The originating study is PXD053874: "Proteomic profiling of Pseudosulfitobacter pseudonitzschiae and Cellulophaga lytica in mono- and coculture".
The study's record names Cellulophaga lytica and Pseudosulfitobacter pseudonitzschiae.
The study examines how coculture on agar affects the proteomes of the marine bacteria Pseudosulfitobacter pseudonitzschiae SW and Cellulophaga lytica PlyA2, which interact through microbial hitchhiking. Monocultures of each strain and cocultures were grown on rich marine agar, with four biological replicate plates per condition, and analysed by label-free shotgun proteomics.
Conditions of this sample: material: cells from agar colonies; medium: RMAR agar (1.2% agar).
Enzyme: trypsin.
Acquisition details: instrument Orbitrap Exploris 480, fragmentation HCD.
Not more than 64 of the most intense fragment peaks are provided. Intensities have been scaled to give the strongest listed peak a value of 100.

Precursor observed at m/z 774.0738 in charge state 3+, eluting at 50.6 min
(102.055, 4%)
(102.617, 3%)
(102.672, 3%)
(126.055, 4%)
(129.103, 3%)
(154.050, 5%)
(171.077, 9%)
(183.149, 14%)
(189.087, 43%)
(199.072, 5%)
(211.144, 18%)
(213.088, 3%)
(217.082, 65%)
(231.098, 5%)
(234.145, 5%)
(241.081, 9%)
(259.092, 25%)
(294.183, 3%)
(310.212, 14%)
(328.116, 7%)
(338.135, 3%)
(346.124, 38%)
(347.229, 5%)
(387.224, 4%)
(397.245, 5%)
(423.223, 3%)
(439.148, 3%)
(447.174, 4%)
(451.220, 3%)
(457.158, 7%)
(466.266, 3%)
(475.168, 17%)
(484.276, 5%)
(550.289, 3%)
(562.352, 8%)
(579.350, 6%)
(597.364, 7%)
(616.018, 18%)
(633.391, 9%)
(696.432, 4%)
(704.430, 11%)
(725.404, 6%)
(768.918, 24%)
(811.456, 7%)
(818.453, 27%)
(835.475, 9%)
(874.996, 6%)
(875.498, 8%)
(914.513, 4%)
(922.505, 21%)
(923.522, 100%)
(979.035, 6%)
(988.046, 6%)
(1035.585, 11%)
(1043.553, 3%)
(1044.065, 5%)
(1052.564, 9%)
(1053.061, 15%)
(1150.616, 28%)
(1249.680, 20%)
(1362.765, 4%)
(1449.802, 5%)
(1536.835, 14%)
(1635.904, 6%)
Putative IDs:
  SEEEPIVSSLVDLSMAASKLSK 99%
Error: +5.0 ppm | Matched intensity: 88% | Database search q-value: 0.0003 | Neutral mass: 2319.200 Da | Termini: one end was not made by the enzyme | Residues the ladder does not order: S1-E2, S18-K19, S21-K22
Fragment annotation: 102.06: Imm-E; 129.10: y1-H2O; 183.15: internal PI-CO; 189.09: a2; 199.07: b2-H2O; 211.14: internal PI; 217.08: b2; 231.10: internal EE-CO; 234.15: y2; 241.08: internal EE-H2O; 259.09: internal EE; 310.21: internal PIV; 328.12: b3-H2O; 346.12: b3; 347.23: y3; 387.22: internal IVSS; 397.25: internal PIVS; 447.17: a4; 457.16: b4-H2O; 475.17: b4; 484.28: internal PIVSS; 562.35: y5; 597.36: internal PIVSSL; 633.39: y6; 704.43: y7; 725.40: y14^2; 768.92: y15^2; 818.45: y16^2; 835.48: y8; 875.00: y17^2; 875.50: y17^2 isotope; 914.51: y18-H2O^2; 922.51: y9; 923.52: y18^2; 979.04: y19-H2O^2; 988.05: y19^2; 1035.59: y10; 1043.55: y20-H2O^2; 1052.56: y20^2; 1053.06: y20^2 isotope; 1150.62: y11; 1249.68: y12; 1362.77: y13; 1449.80: y14; 1536.84: y15; 1635.90: y16